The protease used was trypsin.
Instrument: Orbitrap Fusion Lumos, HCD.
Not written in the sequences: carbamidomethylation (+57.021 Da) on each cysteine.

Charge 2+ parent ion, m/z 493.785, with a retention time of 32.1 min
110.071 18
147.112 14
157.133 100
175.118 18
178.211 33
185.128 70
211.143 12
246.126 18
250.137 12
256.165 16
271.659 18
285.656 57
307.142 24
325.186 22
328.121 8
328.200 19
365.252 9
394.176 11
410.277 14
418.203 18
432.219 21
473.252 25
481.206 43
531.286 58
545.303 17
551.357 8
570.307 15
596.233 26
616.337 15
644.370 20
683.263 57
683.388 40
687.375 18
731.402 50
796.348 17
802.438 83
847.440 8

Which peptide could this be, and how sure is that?
ALASIIQDR (0.99)

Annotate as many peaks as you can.
| m/z | ion |
|---|---|
| 157.133 | a2 |
| 175.118 | y1 |
| 185.128 | b2 |
| 256.165 | b3 |
| 325.186 | b4-H2O |
| 418.203 | y3 |
| 531.286 | y4 |
| 551.357 | b6-H2O |
| 644.370 | y5 |
| 731.402 | y6 |
| 802.438 | y7 |
Likely interfering peptide: CLKAPILSDSSCK (3+, m/z 493.58): y1 147.112, y2 307.142, y3 394.176, b4 473.252, y4 481.206, b5 570.307, y5 596.233, y6 683.263, b6 683.388, y7 796.348